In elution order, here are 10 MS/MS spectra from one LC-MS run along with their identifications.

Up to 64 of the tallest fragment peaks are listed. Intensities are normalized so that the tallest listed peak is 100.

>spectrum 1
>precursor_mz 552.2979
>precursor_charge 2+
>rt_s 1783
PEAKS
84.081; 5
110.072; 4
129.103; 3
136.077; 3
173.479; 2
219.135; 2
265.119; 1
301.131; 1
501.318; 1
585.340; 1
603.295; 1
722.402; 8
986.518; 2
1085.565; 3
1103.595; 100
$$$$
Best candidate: KQNTIHYTV, good, 90%
PTMs: none
Error: +3.7 ppm
From protein: Calpain-7 (CAPN7, Q9Y6W3)
Protein's organism: Homo sapiens
Order not fixed by the main ion series: K1-I5
Explained peaks:
- 722.402: b6
- 84.081: K-NH3 immonium
- 110.072: H immonium
- 136.077: Y immonium
- 986.518: b8
- 219.135: y2
- 585.340: b5

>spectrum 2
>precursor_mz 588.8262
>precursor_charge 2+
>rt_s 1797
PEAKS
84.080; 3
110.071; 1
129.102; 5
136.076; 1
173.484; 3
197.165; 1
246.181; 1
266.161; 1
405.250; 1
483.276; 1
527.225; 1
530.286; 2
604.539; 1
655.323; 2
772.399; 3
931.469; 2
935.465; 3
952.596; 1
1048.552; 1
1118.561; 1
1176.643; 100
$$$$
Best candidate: KLYPEYHKV, good, 90%
PTMs: none
Error: +3.4 ppm
From protein: Oxidative stress-induced growth inhibitor 2 (OSGIN2, Q9Y236)
Protein's organism: Homo sapiens
Order not fixed by the main ion series: P4-H7
Explained peaks:
- 1176.643: precursor
- 772.399: y6
- 935.465: y7
- 84.080: K-NH3 immonium
- 931.469: b7
- 530.286: b8^2
- 1048.552: y8
- 110.071: H immonium
- 246.181: y2
- 136.076: Y immonium
- 405.250: b3

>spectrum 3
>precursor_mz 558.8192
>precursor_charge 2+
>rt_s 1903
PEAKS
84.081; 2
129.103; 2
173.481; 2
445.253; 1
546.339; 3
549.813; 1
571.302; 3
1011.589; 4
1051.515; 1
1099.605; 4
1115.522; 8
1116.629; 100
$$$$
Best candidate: RIWDGVRKS, good, 90%
PTMs: none
Error: +3.5 ppm
From protein: Nonsense-mediated mRNA decay factor SMG9 (SMG9, Q9H0W8)
Protein's organism: Homo sapiens
Order not fixed by the main ion series: R1-D4, G5-K8
Explained peaks:
- 1116.629: precursor
- 1011.589: b8
- 546.339: y5
- 571.302: b4
- 84.081: K-NH3 immonium
- 549.813: precursor-H2O^2

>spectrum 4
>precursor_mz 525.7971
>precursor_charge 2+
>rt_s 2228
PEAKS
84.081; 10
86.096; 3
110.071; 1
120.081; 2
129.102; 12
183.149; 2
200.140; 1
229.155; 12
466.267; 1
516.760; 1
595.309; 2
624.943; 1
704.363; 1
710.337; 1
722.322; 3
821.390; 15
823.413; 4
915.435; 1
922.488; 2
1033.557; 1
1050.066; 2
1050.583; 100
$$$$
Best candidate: KVIDAKFET, good, 90%
PTMs: none
Error: +3.7 ppm
From protein: Transcriptional regulator ATRX (ATRX, P46100)
Protein's organism: Homo sapiens
Order not fixed by the main ion series: A5-E8
Explained peaks:
- 1050.583: precursor
- 84.081: K-NH3 immonium
- 823.413: y7
- 86.096: L/I immonium
- 922.488: y8
- 595.309: y5
- 120.081: F immonium
- 466.267: b8^2
- 710.337: y6

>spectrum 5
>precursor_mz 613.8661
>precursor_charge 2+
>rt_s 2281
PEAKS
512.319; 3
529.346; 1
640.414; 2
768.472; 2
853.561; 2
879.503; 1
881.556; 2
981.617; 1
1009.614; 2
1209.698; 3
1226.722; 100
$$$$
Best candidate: RLLEKQLQQA, good, 90%
PTMs: none
Error: +2.8 ppm
From protein: Non-homologous end joining factor IFFO1 (IFFO1, Q0D2I5)
Protein's organism: Homo sapiens
Order not fixed by the main ion series: R1-E4, Q9-A10
Explained peaks:
- 1226.722: precursor
- 512.319: b4
- 1009.614: b8
- 768.472: b6
- 853.561: a7
- 640.414: b5
- 881.556: b7
- 981.617: a8

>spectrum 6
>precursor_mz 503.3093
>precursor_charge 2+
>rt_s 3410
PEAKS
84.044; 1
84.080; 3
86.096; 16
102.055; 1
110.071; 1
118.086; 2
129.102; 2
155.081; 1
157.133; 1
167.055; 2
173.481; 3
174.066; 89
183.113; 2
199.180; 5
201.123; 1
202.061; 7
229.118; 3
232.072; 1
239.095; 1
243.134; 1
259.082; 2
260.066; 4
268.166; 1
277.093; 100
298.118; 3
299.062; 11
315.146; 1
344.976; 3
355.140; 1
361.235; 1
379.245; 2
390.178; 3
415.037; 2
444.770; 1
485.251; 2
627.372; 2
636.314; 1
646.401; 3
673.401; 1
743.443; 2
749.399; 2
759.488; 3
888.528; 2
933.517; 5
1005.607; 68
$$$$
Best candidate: KLHPGLLEV, good, 90%
PTMs: none
Error: +2.2 ppm
From protein: Torsin-3A (TOR3A, Q9H497)
Protein's organism: Homo sapiens
Order not fixed by the main ion series: K1-H3, P4-L6
Explained peaks:
- 1005.607: precursor
- 86.096: L/I immonium
- 84.080: K-NH3 immonium
- 759.488: b7
- 229.118: y2-H2O
- 646.401: b6
- 379.245: b3
- 118.086: y1
- 627.372: y6
- 888.528: b8
- 444.770: b8^2
- 110.071: H immonium
- 361.235: b3-H2O
- 84.044: E-H2O immonium
- 102.055: E immonium

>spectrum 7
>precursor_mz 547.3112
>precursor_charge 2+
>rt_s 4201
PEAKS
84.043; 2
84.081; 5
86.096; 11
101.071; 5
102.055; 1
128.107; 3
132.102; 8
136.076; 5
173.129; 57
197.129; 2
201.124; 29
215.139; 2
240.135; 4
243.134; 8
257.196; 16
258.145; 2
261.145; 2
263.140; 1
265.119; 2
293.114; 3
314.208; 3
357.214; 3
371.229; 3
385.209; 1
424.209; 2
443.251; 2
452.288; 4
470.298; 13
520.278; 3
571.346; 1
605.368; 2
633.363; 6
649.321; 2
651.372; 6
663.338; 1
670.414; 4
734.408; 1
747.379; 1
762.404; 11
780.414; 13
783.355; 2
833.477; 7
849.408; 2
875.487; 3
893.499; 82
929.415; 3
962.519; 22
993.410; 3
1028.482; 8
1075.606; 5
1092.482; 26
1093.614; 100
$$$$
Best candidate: TVLEKVYEL, firm, 99%
PTMs: none
Error: +1.1 ppm
From protein: DNA-dependent protein kinase catalytic subunit (PRKDC, P78527)
Protein's organism: Homo sapiens
Order not fixed by the main ion series: T1-V2
Explained peaks:
- 1093.614: precursor
- 893.499: y7
- 173.129: a2
- 201.124: b2
- 962.519: b8
- 780.414: y6
- 470.298: VLEK internal
- 86.096: L/I immonium
- 762.404: y6-H2O
- 132.102: y1
- 243.134: y2-H2O
- 833.477: b7
- 651.372: y5
- 633.363: y5-H2O
- 84.081: K-NH3 immonium
- 136.076: Y immonium
- 240.135: EK-H2O internal
- 670.414: b6
- 371.229: LEK internal
- 314.208: b3
- 875.487: y7-H2O
- 520.278: EKVY internal
- 293.114: YE internal
- 357.214: EKV internal
- 261.145: y2
- 265.119: YE-CO internal
- 258.145: EK internal
- 424.209: y3
- 443.251: b4
- 84.043: E-H2O immonium
- 571.346: b5
- 263.140: VY internal
- 102.055: E immonium

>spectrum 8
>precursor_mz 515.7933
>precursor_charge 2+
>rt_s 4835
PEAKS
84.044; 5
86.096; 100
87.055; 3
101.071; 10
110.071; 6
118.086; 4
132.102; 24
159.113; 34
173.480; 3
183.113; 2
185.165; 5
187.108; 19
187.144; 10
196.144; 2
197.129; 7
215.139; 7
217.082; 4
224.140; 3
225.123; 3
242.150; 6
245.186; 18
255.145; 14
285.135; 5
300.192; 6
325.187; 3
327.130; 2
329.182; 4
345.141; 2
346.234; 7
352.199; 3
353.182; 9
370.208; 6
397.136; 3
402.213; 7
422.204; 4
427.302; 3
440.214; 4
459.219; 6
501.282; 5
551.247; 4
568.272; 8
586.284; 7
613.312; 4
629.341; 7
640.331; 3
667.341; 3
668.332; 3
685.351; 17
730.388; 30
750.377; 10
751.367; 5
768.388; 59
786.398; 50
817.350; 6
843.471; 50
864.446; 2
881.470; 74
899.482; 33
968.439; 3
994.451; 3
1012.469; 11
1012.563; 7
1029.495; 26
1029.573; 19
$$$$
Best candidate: QLQSEVTLL, firm, 99%
PTMs: none
Error: +1.4 ppm
From protein: Cyclic AMP-dependent transcription factor ATF-2 (ATF2, P15336)
Protein's organism: Homo sapiens
Order not fixed by the main ion series: Q1-L2, S4-E5
Explained peaks:
- 86.096: L/I immonium
- 881.470: b8-H2O
- 768.388: b7-H2O
- 786.398: b7
- 899.482: b8
- 132.102: y1
- 245.186: y2
- 685.351: b6
- 187.144: TL-CO internal
- 101.071: a1
- 353.182: b3-NH3
- 568.272: b5-H2O
- 586.284: b5
- 215.139: TL internal
- 197.129: TL-H2O internal
- 346.234: y3
- 242.150: b2
- 370.208: b3
- 84.044: E-H2O immonium
- 440.214: b4-NH3
- 329.182: LQS internal
- 217.082: SE internal
- 224.140: b2-H2O
- 352.199: b3-H2O
- 225.123: b2-NH3
- 667.341: b6-H2O
- 345.141: QSE internal
- 327.130: QSE-H2O internal
Further peaks fit a co-eluting peptide: SVITQVFHV/2 at m/z 515.29, with y1 118.086, b2 187.108, y2 255.145, b3 300.192, y3 402.213, y4 501.282, y5 629.341, y6 730.388, y7 843.471

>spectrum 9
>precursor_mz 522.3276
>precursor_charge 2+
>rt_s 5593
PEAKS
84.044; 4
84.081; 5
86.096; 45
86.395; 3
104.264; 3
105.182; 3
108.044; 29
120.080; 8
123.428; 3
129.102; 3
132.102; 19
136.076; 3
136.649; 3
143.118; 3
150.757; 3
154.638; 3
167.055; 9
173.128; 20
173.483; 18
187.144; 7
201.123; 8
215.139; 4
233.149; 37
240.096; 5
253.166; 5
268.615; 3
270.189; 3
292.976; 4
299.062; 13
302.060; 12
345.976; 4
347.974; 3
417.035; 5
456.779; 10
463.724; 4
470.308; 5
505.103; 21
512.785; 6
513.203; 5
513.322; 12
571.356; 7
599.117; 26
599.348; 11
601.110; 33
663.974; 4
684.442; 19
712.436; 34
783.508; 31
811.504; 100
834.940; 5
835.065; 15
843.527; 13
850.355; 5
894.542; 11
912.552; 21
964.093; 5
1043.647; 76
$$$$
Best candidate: SLLRELVTL, firm, 99%
PTMs: none
Error: +1.9 ppm
From protein: Galactosylgalactosylxylosylprotein 3-beta-glucuronosyltransferase 1 (B3GAT1, Q9P2W7)
Protein's organism: Homo sapiens
Order not fixed by the main ion series: S1-L2, L3-R4
Explained peaks:
- 811.504: b7
- 1043.647: precursor
- 86.096: L/I immonium
- 233.149: y2
- 712.436: b6
- 783.508: a7
- 912.552: b8
- 173.128: a2
- 132.102: y1
- 684.442: a6
- 843.527: y7
- 513.322: precursor-H2O^2
- 894.542: b8-H2O
- 599.348: b5
- 456.779: b8^2
- 201.123: b2
- 571.356: a5
- 470.308: b4
- 215.139: y2-H2O
- 84.044: E-H2O immonium

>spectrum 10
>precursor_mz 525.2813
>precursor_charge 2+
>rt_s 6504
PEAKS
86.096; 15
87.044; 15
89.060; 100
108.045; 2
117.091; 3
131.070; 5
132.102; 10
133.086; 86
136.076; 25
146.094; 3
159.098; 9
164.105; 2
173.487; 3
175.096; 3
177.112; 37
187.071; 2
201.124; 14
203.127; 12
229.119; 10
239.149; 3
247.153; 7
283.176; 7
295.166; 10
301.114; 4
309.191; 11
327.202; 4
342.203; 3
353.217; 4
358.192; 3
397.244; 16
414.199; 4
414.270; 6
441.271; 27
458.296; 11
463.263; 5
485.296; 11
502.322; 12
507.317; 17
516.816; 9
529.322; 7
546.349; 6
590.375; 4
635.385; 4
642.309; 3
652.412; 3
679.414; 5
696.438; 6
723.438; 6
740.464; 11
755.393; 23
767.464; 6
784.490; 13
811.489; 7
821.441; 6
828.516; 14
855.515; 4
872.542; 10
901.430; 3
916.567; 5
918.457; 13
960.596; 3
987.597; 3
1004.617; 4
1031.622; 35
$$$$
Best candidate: DLLGENIYL, good, 85%; or DLPGASTLYI, speculative, 10%
PTMs: none
Error: +3.8 ppm
From protein: GPI alpha-1,2-mannosyltransferase 3 (PIGB, Q92521)
Protein's organism: Homo sapiens
Order not fixed by the main ion series: D1-L2, G4-N6
Explained peaks, assuming the first:
- 136.076: Y immonium
- 755.393: b7
- 86.096: L/I immonium
- 201.124: a2
- 918.457: b8
- 132.102: y1
- 295.166: y2
- 229.119: b2
- 821.441: y7
- 901.430: b8-NH3
- 642.309: b6
- 342.203: b3

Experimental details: The sample was taken from Homo sapiens. Experimental condition: run type: fraction series; strain: SK-N-MC expressing HLA-A*02:01; material: cells; health: Ewing sarcoma; treatment: untreated; extract: HLA class I peptides (bb7.2 immunoprecipitation); fraction: 4. The experiment did not involve protease digestion of the sample. Spectra from Orbitrap Fusion.